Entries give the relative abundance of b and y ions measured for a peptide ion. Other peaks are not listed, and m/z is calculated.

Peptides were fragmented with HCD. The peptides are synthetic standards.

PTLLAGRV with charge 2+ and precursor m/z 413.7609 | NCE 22
118.0863   10% y1+
199.1077   60% b2+
312.1918   25% b3+
314.7107   2% y6++
331.2088   25% y3+
355.2214   6% b7++
365.2345   3% y7++
402.2459   65% y4+
425.2758   15% b4+
496.3130   6% b5+
515.3300   62% y5+
628.4141   100% y6+
729.4617   51% y7+

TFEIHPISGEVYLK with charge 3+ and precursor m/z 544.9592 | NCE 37
147.1128   41% y1+
249.1234   34% b2+
260.1969   30% y2+
363.1845   4% b6++
378.1660   9% b3+
423.2602   27% y3+
503.2844   12% y9++
522.3286   17% y4+
571.8138   22% y10++
628.3090   7% b5+
651.3712   3% y5+
692.8772   5% y12++
708.3926   11% y6+
766.4114   4% y13++
795.4247   37% y7+
908.5088   14% y8+
982.4993   2% b9+
1005.5615   100% y9+
1111.5419   5% b10+
1142.6205   4% y10+
1210.6102   2% b11+

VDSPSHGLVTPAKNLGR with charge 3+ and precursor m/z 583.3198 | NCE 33
175.1190   9% y1+
215.1026   41% b2+
232.1404   5% y2+
294.1848   8% y5++
302.1347   8% b3+
329.7034   3% y6++
345.2245   8% y3+
378.2298   65% y7++
397.1956   3% b8++
428.7536   15% y8++
459.2674   37% y4+
534.8298   1% y10++
563.3406   20% y11++
587.3624   31% y5+
623.2784   4% b6+
631.8701   29% y12++
658.3995   27% y6+
675.3860   20% y13++
680.2998   5% b7+
723.9124   30% y14++
755.4523   100% y7+
758.9095   4% b15++
767.4285   30% y15++
793.3839   23% b8+
824.9419   25% y16++
856.4999   26% y8+
892.4523   16% b9+
955.5684   17% y9+
993.5000   6% b10+
1068.6523   7% y10+
1125.6738   19% y11+
1161.5898   1% b12+

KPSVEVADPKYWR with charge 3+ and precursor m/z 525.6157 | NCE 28
175.1190   2% y1+
226.1550   6% b2+
326.6819   1% y4++
361.1983   1% y2+
375.2083   100% y5++
517.7745   1% y8++
524.2616   14% y3+
526.2928   21% b10++
541.2980   2% b5+
582.2958   1% y9++
631.8300   1% y10++
640.3665   2% b6+
652.3566   6% y4+
675.3461   5% y11++
711.4036   1% b7+
723.8724   17% y12++
749.4093   4% y5+
826.4305   31% b8+
935.4734   1% y7+

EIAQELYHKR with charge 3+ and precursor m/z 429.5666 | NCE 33
175.1190   68% y1+
220.6400   17% y3++
243.1339   11% b2+
302.1717   26% y4++
303.2139   44% y2+
358.7137   23% y5++
423.2350   26% y6++
440.2728   80% y3+
442.2296   5% b4+
487.2643   17% y7++
492.7429   5% b8++
522.7829   55% y8++
603.3362   100% y4+
716.4202   61% y5+
845.4628   85% y6+
973.5214   3% y7+

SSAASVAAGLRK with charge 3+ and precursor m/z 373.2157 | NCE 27
147.1128   3% y1+
175.0713   28% b2+
237.1634   3% y4++
246.1084   4% b3+
272.6819   8% y5++
303.2139   3% y2+
308.2005   16% y6++
317.1456   5% b4+
357.7347   16% y7++
401.2507   37% y8++
404.1776   2% b5+
436.7693   44% y9++
472.2878   47% y10++
473.3195   42% y4+
503.2460   1% b6+
515.8038   17% y11++
544.3566   60% y5+
615.3937   100% y6+
714.4621   18% y7+
801.4941   22% y8+
872.5312   5% y9+